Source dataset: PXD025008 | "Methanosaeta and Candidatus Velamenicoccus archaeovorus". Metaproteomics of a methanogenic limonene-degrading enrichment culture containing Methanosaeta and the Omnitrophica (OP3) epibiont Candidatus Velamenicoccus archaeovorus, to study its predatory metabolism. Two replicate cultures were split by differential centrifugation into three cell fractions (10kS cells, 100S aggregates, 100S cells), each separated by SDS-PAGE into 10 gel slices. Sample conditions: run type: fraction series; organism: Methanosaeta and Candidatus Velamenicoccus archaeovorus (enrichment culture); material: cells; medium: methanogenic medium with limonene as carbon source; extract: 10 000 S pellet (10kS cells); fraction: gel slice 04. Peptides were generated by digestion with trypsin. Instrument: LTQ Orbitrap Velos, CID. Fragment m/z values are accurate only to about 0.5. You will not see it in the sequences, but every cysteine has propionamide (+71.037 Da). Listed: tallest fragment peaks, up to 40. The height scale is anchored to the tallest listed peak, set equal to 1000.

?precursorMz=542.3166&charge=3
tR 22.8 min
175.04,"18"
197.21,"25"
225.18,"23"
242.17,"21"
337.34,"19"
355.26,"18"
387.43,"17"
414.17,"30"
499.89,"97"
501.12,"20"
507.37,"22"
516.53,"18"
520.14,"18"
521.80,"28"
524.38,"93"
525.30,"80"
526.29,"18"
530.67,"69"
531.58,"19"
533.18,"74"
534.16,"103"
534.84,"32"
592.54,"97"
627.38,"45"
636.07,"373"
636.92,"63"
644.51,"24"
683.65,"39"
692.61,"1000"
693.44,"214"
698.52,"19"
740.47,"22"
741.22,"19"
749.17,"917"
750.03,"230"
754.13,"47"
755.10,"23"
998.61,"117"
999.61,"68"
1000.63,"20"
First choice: KLISGKPQEQEVLR (99%)
Theoretical neutral mass: 1623.9308 Da
Explained intensity: 66%
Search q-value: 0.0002
Neutral mass: 1623.928 Da
Matched peaks: {"692.61": "y12++", "749.17": "y13++", "636.07": "y11++", "998.61": "y8", "592.54": "y10++", "499.89": "y8++ or y13+++", "999.61": "y8 13C", "683.65": "y12-H2O++", "644.51": "y5", "225.18": "b2-NH3", "242.17": "b2"}